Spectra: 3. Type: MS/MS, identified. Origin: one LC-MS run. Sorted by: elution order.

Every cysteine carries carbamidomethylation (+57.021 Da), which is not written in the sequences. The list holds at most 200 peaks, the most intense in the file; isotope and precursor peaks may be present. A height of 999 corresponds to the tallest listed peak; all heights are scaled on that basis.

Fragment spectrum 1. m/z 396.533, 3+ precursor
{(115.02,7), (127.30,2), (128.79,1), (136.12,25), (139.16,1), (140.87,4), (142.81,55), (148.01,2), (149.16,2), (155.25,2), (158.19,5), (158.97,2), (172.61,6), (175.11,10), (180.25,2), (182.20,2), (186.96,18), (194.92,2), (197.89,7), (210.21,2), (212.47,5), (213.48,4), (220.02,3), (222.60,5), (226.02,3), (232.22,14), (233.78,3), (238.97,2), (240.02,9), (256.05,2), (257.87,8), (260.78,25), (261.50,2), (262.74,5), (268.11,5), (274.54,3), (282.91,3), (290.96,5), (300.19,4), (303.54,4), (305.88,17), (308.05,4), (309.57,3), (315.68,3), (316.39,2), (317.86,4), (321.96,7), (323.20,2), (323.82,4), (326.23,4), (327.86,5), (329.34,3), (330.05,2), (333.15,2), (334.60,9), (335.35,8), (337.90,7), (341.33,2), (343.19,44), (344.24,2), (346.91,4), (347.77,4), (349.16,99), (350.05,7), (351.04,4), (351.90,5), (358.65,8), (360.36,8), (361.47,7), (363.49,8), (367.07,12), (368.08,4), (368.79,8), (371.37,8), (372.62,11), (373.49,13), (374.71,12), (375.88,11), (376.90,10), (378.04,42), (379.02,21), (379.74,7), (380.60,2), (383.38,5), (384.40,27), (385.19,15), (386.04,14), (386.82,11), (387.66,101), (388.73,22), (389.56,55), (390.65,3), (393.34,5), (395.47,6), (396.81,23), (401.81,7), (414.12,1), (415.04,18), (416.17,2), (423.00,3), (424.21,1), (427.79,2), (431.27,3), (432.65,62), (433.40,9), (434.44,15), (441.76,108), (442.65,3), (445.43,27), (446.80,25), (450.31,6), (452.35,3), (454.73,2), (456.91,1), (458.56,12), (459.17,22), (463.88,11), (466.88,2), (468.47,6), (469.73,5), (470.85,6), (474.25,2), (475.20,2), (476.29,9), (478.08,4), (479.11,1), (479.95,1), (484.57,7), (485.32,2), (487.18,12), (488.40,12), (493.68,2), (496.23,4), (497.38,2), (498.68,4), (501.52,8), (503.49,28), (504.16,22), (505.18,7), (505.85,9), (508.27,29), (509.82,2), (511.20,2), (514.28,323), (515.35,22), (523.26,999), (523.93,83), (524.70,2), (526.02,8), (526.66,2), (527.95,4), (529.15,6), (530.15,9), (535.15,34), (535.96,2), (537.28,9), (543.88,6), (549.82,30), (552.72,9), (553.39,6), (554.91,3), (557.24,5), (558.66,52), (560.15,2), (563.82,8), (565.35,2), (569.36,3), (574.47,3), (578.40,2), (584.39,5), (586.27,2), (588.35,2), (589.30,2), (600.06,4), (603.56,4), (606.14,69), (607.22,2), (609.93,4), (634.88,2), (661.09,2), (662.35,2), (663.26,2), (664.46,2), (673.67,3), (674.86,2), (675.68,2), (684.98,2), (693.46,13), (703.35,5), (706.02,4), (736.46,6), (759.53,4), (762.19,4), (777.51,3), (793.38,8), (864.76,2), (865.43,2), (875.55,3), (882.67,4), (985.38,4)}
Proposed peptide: AAYSNKGTYGR, 85%
Mods: none
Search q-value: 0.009
Taxon: Trichococcus patagoniensis
Order taken from the database: S4-R11
Fragment assignments: 136.12: imm. Y, 349.16: y9+++, 441.76: y8++, 514.28: y9-H2O++, 523.26: y9++, 549.82: y10-H2O++, 558.66: y10++

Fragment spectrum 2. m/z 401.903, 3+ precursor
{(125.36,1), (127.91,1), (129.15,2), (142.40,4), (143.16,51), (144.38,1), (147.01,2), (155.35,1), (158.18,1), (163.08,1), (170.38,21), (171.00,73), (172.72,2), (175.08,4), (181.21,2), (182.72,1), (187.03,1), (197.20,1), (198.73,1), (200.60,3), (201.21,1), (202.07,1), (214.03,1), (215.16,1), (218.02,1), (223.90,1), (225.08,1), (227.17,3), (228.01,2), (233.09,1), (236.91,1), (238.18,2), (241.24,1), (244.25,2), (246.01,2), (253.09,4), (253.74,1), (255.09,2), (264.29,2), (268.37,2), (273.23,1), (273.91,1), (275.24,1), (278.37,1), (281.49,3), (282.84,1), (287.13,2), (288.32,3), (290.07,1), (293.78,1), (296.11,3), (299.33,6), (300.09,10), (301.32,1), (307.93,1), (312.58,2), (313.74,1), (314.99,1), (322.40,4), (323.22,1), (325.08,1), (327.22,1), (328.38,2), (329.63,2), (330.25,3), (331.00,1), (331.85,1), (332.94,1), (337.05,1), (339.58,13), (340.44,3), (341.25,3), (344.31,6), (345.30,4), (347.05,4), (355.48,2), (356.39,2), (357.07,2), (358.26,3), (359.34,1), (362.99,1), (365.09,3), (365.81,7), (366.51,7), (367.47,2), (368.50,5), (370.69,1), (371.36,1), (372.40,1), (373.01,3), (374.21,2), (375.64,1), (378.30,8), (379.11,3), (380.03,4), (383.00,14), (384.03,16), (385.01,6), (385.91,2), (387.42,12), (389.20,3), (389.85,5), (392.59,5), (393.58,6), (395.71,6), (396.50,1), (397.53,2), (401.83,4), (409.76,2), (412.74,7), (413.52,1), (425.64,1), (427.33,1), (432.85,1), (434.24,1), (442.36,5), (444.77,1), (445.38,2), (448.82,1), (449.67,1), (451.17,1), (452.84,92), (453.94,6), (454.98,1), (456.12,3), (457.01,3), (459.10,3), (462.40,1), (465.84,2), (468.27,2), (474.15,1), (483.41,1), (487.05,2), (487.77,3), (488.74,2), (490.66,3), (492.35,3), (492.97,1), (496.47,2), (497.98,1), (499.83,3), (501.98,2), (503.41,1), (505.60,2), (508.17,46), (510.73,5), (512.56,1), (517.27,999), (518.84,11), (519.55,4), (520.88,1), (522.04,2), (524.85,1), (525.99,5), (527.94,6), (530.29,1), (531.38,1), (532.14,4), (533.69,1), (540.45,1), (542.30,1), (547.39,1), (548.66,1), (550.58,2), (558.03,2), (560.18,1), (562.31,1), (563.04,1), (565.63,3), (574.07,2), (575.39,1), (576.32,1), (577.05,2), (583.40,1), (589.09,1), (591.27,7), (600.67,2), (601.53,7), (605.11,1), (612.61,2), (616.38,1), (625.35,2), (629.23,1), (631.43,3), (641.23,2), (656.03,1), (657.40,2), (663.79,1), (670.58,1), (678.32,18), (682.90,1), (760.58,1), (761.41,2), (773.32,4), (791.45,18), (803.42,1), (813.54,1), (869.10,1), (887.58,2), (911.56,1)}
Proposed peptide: GIEIISTGGTKK, 90%
Mods: none
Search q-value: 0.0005
Taxon: Trichococcus patagoniensis
Order taken from the database: G1-I2, I4-K12
Fragment assignments: 143.16: a2, 171.00: b2, 452.84: y9++, 517.27: y10++

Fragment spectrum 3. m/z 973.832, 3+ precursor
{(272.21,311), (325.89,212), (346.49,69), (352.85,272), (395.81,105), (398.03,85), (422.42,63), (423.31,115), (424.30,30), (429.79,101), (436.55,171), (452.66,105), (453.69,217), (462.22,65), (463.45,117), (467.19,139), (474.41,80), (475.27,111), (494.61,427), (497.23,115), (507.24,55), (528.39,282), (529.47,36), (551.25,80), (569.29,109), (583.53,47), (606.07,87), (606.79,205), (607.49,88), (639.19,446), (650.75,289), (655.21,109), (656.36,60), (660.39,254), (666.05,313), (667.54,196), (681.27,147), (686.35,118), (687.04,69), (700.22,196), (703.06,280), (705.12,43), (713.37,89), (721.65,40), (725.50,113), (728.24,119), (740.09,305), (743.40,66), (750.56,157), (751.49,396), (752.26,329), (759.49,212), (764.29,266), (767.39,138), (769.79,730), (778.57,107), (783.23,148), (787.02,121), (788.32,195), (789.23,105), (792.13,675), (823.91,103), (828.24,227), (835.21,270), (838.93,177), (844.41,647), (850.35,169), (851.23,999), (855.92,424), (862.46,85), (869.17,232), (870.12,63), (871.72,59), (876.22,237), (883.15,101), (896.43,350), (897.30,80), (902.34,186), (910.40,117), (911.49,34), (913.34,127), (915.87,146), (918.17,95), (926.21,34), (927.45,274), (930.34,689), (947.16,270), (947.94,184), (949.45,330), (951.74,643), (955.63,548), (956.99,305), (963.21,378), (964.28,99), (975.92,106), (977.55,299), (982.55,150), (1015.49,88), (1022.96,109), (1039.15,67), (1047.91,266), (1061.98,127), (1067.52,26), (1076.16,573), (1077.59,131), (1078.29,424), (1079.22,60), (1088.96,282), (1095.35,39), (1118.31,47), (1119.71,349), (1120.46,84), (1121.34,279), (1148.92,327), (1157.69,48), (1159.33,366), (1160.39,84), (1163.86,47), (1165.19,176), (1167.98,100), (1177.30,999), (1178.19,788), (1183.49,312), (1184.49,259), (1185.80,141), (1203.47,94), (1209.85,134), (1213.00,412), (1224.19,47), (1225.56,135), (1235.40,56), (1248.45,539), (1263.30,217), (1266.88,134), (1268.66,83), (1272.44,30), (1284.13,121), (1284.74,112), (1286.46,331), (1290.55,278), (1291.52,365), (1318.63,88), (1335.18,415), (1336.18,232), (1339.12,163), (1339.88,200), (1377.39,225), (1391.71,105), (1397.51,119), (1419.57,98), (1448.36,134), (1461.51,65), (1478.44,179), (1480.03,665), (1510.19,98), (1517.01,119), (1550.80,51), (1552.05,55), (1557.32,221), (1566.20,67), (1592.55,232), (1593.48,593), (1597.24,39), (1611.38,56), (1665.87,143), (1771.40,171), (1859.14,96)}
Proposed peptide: (pyro)-QGAIAAGEPM(ox)NVVVPTGNFGNILAAYFAK, 90%
Mods: cyclisation to pyroglutamate on the N-terminus and oxidation on M10
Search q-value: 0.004
Taxon: Trichococcus patagoniensis
Order taken from the database: Q1-I4, G7-E8, M10-F19, I22-A25, Y26-K29
Fragment assignments: 528.39: y4, 529.47: y4 M+1, 681.27: b8, 778.57: b9, 844.41: b18-H2O++, 896.43: y8, 897.30: y8 M+1, 955.63: b20++, 1067.52: y10, 1120.46: b12-H2O or y21++, 1213.00: y23++, 1248.45: y24++, 1284.13: y25++

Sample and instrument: Sample origin: Trichococcus patagoniensis. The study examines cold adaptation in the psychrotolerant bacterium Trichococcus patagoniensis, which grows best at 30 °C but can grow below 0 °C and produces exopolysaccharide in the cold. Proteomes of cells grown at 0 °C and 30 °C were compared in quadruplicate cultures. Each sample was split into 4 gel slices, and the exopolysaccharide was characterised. Sample details: strain: DSM 18806T; material: cells; treatment: growth at 30 °C; extract: French press lysate, in-gel tryptic digest; fraction: gel slice b. The peptides result from digestion with trypsin. Spectra were acquired by CID fragmentation; the instrument was LTQ Orbitrap. Fragment tolerance: 0.5 m/z.